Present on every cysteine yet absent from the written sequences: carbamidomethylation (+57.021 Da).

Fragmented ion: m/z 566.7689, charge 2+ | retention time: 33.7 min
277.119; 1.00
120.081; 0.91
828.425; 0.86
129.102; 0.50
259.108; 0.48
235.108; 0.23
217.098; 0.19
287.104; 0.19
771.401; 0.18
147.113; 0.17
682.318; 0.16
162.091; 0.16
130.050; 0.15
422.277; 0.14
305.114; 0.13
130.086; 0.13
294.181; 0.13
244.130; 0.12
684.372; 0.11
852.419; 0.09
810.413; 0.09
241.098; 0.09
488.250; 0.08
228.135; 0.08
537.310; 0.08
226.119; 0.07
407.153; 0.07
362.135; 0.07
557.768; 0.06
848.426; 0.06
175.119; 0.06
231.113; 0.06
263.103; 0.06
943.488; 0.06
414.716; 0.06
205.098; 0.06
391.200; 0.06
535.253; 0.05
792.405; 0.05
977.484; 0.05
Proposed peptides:
1) [Acetyl]-DFGSFDKFK [80%]
Labelled peaks:
- 120.081: imm. F
- 129.102: y1-H2O
- 130.050: a1
- 130.086: y1-NH3
- 147.113: y1
- 205.098: internal-FG
- 217.098: internal-SF-H2O
- 235.108: internal-SF
- 244.130: internal-DK
- 263.103: internal-FD
- 277.119: a2
- 287.104: b2-H2O
- 294.181: y2
- 305.114: b2
- 362.135: b3
- 391.200: internal-FDK
- 414.716: y7 2+
- 422.277: y3
- 488.250: y8 2+
- 557.768: p-H2O 2+
- 684.372: y5
- 771.401: y6
- 810.413: y7-H2O
- 828.425: y7

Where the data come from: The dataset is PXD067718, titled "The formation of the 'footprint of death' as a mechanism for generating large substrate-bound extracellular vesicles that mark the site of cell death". Sampled organism(s): Homo sapiens. Experimental condition: strain: A431; treatment: BH3-mimetic cocktail (ABT-737 plus S63845); dose: 2.5 µM ABT-737, 0.5 µM S63845. enzyme=trypsin. Instrument: Orbitrap Eclipse, HCD.